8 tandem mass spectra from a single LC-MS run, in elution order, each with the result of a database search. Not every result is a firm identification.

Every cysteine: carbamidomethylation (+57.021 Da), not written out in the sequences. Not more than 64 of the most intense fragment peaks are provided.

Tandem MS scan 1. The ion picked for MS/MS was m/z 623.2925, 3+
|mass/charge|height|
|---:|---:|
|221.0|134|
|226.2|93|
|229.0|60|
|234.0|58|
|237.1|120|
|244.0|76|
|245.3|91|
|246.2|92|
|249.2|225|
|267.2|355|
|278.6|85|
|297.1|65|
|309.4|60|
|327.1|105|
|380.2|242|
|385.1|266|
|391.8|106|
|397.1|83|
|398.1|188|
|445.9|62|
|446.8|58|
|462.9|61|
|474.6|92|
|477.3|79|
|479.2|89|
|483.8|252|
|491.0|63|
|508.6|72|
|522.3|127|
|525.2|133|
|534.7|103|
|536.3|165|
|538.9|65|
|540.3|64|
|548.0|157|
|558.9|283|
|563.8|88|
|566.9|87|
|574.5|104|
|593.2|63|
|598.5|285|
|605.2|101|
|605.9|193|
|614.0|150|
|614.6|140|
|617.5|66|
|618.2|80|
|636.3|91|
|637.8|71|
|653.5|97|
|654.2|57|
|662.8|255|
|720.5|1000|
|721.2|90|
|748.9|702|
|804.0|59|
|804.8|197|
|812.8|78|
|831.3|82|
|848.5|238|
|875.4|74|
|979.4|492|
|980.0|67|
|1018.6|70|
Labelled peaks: 653.5 = y5 | 483.8 = y8++ +GQQ | 548.0 = y9++ +Q | 598.5 = y10++ +T | 662.8 = y11++ +E | 720.5 = y12++ +D | 748.9 = y13++ +G | 812.8 = y14++ +Q | 244.0 = b2 +EN | 636.3 = y5-NH3 | 804.0 = y14-H2O++ | 226.2 = b2-H2O | 617.5 = p-H2O+++
Interpretation: ENQGDETQGQQPPQRR, probability 0.99
PTMs: none | Molecular formula: C73H118N28O30 | Intensity explained: 34% | From protein: Y-box-binding protein 1 (Ybx1, P62960) | Stretches of unproven order: E1-N2, G9-Q11, P12-R16

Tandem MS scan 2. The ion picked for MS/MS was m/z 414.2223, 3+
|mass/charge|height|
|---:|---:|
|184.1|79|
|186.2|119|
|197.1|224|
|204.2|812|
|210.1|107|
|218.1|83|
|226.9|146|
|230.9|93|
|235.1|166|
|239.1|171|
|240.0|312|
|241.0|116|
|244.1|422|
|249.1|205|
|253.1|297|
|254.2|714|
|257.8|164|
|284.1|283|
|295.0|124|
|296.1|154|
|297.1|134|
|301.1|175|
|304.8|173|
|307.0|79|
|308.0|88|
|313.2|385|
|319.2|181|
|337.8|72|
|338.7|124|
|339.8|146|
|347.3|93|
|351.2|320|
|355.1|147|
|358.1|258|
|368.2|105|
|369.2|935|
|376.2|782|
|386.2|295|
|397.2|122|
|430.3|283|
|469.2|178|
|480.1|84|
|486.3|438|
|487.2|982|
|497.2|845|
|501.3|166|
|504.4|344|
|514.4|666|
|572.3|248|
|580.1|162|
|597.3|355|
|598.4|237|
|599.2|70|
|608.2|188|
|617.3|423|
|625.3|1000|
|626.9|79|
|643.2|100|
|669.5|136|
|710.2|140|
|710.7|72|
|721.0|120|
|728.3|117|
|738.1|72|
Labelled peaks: no assignments
Interpretation: unidentified

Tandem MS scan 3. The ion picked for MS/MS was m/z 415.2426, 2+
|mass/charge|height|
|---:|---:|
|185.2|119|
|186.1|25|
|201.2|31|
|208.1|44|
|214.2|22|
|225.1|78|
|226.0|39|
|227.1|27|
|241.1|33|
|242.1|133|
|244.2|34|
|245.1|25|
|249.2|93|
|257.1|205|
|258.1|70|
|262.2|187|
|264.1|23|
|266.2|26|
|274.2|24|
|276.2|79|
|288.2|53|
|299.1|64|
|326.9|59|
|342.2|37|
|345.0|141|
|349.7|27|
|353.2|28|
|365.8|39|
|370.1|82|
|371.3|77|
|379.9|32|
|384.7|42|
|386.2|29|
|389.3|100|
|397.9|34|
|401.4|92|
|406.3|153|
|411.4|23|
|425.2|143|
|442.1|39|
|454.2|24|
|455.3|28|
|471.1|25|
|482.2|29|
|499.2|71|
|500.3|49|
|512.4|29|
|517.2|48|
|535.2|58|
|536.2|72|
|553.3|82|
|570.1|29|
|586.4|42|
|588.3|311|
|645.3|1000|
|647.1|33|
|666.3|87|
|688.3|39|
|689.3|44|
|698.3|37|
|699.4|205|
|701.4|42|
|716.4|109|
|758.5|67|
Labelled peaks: 276.2 = y2 +EK | 389.3 = y3 +I | 517.2 = y4 +Q | 588.3 = y5 +A | 645.3 = y6 +G | 758.5 = y7 +L | 185.2 = b2 +AL | 242.1 = b3 +G | 666.3 = b7-NH3 | 214.2 = a3 | 406.3 = p-H2O++
Interpretation: ALGAQIEK, probability 0.50; LQAQLEK, probability 0.45
Different peptides fit this precursor.

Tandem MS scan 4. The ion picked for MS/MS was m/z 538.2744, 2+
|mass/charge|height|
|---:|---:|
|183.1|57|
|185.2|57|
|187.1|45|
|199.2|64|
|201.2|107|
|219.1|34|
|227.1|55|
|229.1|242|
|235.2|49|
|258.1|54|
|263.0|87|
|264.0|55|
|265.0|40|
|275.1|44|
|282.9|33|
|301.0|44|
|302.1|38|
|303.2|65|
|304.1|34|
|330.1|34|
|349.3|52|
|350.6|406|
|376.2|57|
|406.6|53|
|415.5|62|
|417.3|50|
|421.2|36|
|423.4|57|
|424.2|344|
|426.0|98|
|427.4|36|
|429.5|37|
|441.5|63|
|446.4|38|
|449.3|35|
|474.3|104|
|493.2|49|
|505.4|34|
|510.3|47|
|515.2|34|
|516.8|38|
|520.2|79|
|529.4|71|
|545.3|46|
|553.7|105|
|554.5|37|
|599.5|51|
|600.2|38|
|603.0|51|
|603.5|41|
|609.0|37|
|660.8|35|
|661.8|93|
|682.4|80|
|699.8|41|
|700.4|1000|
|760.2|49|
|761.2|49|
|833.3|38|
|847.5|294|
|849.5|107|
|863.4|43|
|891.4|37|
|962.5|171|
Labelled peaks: 275.1 = y2 +QK | 474.3 = y4 +AQ | 700.4 = y6 +PE | 350.6 = y6++ | 847.5 = y7 +F | 424.2 = y7++ | 962.5 = y8 +D | 229.1 = b2 +LD | 376.2 = b3 +F | 682.4 = y6-H2O | 201.2 = a2
Interpretation: LDFPEAQQK, probability 0.95
PTMs: none | Molecular formula: C48H74N12O16 | Intensity explained: 51% | Stretches of unproven order: P4-E5, A6-Q7, Q8-K9

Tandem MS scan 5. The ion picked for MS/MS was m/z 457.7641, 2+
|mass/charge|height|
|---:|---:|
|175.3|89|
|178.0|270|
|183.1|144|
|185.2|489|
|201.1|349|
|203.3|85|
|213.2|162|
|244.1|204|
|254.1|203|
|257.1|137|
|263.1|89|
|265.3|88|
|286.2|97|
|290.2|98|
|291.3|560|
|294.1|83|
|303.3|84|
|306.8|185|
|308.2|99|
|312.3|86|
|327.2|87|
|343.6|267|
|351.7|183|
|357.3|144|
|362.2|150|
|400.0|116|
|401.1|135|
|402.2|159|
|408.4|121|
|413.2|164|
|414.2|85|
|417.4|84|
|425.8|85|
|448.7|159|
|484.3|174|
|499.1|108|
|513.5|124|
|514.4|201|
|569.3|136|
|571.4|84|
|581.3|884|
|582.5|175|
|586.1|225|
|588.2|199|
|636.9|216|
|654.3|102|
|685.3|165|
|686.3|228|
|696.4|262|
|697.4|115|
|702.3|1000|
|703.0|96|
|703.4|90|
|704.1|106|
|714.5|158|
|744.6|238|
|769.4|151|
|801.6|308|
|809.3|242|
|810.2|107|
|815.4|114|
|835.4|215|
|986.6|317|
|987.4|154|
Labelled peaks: 303.3 = y2 +QR | 402.2 = y3 +V | 588.2 = y4 +W | 702.3 = y5 +N | 351.7 = y5++ | 815.4 = y6 +I | 408.4 = y6++ | 213.2 = b2 +VI | 327.2 = b3 +N | 185.2 = a2 | 448.7 = p-H2O++
Interpretation: VINWVQR, probability 0.95
PTMs: none | Molecular formula: C42H67N13O10 | Intensity explained: 23% | From protein: Influenza virus NS1A-binding protein homolog (Ivns1abp, Q920Q8) | Stretches of unproven order: Q6-R7

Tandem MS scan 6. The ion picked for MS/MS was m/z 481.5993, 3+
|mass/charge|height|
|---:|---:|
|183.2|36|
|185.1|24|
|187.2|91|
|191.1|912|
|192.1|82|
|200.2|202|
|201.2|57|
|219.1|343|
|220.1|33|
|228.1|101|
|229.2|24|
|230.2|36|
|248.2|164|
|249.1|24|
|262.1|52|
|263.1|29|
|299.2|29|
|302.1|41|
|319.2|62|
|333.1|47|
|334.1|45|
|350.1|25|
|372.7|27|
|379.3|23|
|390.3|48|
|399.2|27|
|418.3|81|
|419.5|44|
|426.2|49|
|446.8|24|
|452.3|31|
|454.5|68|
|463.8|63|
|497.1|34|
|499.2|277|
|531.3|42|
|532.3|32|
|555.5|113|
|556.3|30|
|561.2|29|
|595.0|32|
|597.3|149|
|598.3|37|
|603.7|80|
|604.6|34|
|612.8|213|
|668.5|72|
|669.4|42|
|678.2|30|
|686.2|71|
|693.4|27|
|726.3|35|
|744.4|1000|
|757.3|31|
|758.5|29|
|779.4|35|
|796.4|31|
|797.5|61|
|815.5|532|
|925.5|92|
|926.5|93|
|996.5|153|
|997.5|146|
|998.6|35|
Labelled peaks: no assignments
Interpretation: unknown

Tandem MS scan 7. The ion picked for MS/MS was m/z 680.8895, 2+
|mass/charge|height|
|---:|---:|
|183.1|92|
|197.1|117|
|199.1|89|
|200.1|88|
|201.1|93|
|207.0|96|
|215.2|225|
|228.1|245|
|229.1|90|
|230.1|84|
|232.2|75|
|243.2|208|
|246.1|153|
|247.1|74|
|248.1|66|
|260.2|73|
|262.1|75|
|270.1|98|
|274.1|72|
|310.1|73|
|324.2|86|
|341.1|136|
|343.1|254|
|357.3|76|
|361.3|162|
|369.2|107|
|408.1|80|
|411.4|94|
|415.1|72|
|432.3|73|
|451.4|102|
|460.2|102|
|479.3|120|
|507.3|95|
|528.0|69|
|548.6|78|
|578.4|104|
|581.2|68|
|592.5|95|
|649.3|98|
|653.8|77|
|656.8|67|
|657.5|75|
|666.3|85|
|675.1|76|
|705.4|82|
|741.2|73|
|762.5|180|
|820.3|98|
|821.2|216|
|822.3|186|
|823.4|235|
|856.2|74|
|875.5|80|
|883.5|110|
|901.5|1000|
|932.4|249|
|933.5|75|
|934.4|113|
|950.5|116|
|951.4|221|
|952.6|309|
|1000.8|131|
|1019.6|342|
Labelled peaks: 408.1 = y4 | 507.3 = y5 +V | 578.4 = y6 +A | 649.3 = y7 +A | 762.5 = y8 +L | 875.5 = y9 +L | 1019.6 = y11 +SG | 243.2 = b2 +EI | 324.2 = b3-H2O | 215.2 = a2
Interpretation: EIVSGLLAAVSSSK, probability 0.99
PTMs: none | Molecular formula: C59H105N15O21 | Intensity explained: 18% | From protein: Protein ITPRID2 (Itprid2, Q922B9) | Stretches of unproven order: E1-I2, S4-G5, S11-K14

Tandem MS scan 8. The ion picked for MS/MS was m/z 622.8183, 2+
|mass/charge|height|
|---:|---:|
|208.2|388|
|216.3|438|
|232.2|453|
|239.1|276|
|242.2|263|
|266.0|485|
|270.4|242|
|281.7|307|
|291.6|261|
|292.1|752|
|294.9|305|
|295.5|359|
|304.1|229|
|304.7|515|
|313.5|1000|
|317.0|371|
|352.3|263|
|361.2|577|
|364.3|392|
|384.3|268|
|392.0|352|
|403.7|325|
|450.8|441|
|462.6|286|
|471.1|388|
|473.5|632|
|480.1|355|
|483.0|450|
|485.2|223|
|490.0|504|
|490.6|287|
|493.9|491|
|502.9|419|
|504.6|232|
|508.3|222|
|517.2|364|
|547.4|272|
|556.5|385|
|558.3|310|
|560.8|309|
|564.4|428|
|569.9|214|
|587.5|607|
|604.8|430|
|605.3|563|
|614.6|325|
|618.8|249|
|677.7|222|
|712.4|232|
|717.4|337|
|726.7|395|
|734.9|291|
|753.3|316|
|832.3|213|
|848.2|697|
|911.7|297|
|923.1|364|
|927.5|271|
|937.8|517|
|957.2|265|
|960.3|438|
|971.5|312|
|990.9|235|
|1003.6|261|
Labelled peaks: no assignments
Interpretation: not identified

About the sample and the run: Sample: Mus musculus. The study asks which proteins the TP53 target E3 ubiquitin ligase RNF144B controls during suppression of transformation. Oncogene-expressing (E1A and HRas G12V) mouse embryonic fibroblasts carrying a control shRNA against Renilla luciferase or an shRNA against Rnf144b were compared by label-free steady-state proteomics in three biological replicates each. Sample conditions: material: oncogene-expressing (E1A, HRas G12V) mouse embryonic fibroblasts; genotype: Rnf144b knockdown (shRNA); medium: DMEM with 10% FBS. Protease: trypsin. Tandem mass spectra were obtained on Orbitrap Eclipse by means of HCD fragmentation. Fragment tolerance: 0.5 m/z.